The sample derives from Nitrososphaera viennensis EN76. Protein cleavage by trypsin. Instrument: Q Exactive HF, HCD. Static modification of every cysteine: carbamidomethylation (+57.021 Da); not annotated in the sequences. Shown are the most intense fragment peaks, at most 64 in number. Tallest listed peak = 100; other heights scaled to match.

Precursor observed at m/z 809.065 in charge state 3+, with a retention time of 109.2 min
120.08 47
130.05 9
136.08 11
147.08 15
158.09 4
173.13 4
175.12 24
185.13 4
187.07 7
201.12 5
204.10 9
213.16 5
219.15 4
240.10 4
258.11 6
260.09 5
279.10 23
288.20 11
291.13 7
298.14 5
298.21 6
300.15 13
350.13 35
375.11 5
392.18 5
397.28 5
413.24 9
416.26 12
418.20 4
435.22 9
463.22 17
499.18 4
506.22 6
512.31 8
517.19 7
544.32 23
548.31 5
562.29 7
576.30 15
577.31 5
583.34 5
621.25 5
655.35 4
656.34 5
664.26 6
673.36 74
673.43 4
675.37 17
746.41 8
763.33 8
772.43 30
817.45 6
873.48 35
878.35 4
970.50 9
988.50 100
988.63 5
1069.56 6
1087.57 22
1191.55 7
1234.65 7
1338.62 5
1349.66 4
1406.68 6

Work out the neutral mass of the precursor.
2424.173 Da. Working: subtract the proton mass 1.00728 from the m/z, then multiply by 3.

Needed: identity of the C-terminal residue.
Arginine (R).

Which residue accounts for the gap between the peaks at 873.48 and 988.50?
The residue mass of aspartate (D) is 115.03, which matches the gap of 115.02.

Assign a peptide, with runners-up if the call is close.
YDALLVAADSGDFVDTVEQQIR (0.99)

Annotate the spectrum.
120.08 = imm F | 136.08 = imm Y | 158.09 = y1-NH3 | 173.13 = internal TV-CO | 175.12 = y1 | 185.13 = internal AL | 187.07 = internal DA | 201.12 = internal TV | 213.16 = internal LV | 240.10 = internal EQ-H2O | 258.11 = internal EQ | 260.09 = internal DSG | 279.10 = b2 | 288.20 = y2 | 298.21 = internal ALL | 300.15 = internal DAL | 350.13 = b3 | 375.11 = internal DSGD | 397.28 = internal ALLV | 413.24 = internal DALL | 416.26 = y3 | 435.22 = a4 | 463.22 = b4 | 544.32 = y4 | 548.31 = a5 | 576.30 = b5 | 655.35 = y5-H2O | 656.34 = y5-NH3 | 673.36 = y5 | 675.37 = b6 | 746.41 = b7 | 772.43 = y6 | 817.45 = b8 | 873.48 = y7 | 970.50 = y8-H2O | 988.50 = y8 | 1069.56 = y9-H2O | 1087.57 = y9 | 1191.55 = b12 | 1234.65 = y10 | 1338.62 = b13 | 1349.66 = y11 | 1406.68 = y12

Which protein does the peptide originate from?
ABC efflux transporter, FtsX-domain permease protein (NVIE_028560, A0A060HPR4), residues 235 to 256.

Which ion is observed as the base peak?
m/z 988.50 = y8; the last 8 residues (DTVEQQIR), charge 1+.